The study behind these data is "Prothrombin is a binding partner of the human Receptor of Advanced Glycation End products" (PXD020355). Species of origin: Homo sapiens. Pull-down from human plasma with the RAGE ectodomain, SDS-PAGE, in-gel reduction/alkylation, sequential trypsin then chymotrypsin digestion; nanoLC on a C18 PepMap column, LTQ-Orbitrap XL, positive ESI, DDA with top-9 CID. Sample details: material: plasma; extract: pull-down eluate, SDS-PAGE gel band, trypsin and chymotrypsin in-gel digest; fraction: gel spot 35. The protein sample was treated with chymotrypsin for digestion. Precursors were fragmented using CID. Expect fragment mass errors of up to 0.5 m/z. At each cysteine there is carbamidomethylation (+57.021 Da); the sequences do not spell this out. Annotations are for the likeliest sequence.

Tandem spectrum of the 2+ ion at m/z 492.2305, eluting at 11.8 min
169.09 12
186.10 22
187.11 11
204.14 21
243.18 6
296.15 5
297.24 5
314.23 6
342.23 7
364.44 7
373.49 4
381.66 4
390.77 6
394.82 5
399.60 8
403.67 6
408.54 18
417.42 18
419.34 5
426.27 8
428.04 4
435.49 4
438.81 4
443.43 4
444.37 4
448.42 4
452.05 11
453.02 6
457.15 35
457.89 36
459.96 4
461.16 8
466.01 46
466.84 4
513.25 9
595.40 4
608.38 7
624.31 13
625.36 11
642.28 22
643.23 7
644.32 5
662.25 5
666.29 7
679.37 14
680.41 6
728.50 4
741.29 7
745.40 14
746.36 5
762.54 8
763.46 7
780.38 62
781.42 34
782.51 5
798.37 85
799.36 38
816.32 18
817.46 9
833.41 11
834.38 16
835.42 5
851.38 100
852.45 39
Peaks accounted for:
204.14,y2
513.25,y5
642.28,y6
741.29,y7
798.37,y8
399.60,y8++
186.10,b2
243.18,b3
342.23,b4
608.38,b6
679.37,b7
780.38,b8
851.38,b9
624.31,y6-H2O
169.09,b2-NH3
662.25,b7-NH3
833.41,b9-H2O
834.38,b9-NH3
314.23,a4
643.23,y6 iso1
680.41,b7 iso1
781.42,b8 iso1
799.36,y8 iso1
835.42,b9-NH3 iso1
852.45,b9 iso1
Candidates: {"GQGVEHATAN": "99%"}
Precursor mass error: -0.4 ppm | Source protein: Thrombospondin-1 (THBS1, P07996) | Protein positions: 631-640 | Organism: Homo sapiens | Precursor neutral mass: 982.446 Da | Termini: one end was not made by the enzyme